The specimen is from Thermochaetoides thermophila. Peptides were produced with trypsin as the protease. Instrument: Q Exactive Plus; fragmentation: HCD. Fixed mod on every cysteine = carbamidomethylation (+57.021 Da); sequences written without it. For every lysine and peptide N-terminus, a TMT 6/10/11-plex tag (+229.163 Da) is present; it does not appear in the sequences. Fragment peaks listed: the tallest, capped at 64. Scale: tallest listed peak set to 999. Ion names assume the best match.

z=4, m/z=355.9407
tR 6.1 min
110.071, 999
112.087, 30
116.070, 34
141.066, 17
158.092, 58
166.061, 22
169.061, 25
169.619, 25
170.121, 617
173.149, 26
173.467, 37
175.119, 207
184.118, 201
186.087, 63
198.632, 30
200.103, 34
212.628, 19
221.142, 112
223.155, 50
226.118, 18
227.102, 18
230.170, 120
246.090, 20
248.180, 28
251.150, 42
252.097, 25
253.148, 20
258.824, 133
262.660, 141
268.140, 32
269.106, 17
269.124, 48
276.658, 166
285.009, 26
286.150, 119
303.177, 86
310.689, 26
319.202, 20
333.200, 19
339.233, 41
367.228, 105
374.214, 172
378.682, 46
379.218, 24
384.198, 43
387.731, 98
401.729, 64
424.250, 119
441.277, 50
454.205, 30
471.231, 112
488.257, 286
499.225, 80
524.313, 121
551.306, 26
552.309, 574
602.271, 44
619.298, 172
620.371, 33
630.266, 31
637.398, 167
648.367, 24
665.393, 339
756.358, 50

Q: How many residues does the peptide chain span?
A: Peptide length = 10 residues.

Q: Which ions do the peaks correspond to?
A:
- y1 +R, 175.119
- y2 +Q, 303.177
- y3 +A, 374.214
- y4 +N, 488.257
- y5 +M, 619.298
- y6 +H, 756.358
- y6^2, 378.682
- b1 +H, 367.228
- b1^2, 184.118
- b2 +G, 424.250
- b2^2, 212.628
- b3 +Q, 552.309
- b3^2, 276.658
- b4 +L, 665.393
- b4^2, 333.200
- b5^2 +H, 401.729
- y1-NH3, 158.092
- y2-NH3, 286.150
- y4-NH3, 471.231
- y5-NH3, 602.271
- b4-NH3, 648.367
- a1, 339.233
- a3, 524.313
- a4, 637.398
- int(GQ), 186.087
- int(AQ), 200.103
- int(LH-CO), 223.155
- int(MN), 246.090
- int(LH), 251.150
- int(HM), 269.106
- imm(H), 110.071
- imm(R-NH3), 112.087
- cleaved tag, 230.170

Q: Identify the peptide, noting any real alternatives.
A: HGQLHMNAQR (confidence 0.99)

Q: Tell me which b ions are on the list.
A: b1, b2, b3, b4 and b5.